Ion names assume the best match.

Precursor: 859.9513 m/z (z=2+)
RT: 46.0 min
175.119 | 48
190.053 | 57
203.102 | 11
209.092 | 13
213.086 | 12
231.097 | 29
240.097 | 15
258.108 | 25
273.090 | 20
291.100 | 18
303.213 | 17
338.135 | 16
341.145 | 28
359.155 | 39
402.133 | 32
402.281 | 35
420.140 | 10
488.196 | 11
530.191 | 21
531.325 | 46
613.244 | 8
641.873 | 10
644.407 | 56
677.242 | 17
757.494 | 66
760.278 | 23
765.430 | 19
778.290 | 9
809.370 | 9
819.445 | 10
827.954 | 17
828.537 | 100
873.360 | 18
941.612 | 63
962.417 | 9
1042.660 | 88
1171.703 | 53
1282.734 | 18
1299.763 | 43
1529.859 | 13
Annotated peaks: {"y9+": 1042.66, "y6+": 757.49, "y8+": 941.61, "b1+": 190.05, "y5+": 644.41, "y10+": 1171.70, "y1+": 175.12, "y4+": 531.33, "y11+": 1299.76, "int TEQ": 359.16, "y3+": 402.28, "b3-H2O+": 402.13, "int TE": 231.10, "int TEQ-H2O": 341.15, "int EQ": 258.11, "b6-H2O+": 760.28, "b4-H2O+": 530.19, "b2-H2O+": 273.09, "y13++": 765.43, "b7-H2O+": 873.36, "b2+": 291.10, "y11-NH3+": 1282.73, "y2+": 303.21, "p-CH4SO++": 827.95, "b5+": 677.24, "int EQ-H2O": 240.10, "y13+": 1529.86, "int TE-H2O": 213.09, "int TEQE": 488.20, "int TE-CO": 203.10, "y11-NH3++": 641.87, "b3+": 420.14, "b8+": 962.42, "b6+": 778.29, "b5-CH4SO+": 613.24}
Shortlist:
#1 (+42.01)-M(+15.99)TEQETLALLEVKR, confident
Modifications: acetylation on the N-terminus and oxidation on M1; Intensity explained: 87%; Backbone bonds with an ion: 12 of 13; Protein's organism: Homo sapiens; Residues the ladder does not order: L7-A8

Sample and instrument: Sample origin: Homo sapiens. The enzyme used for digestion was trypsin. Fragmentation type: HCD.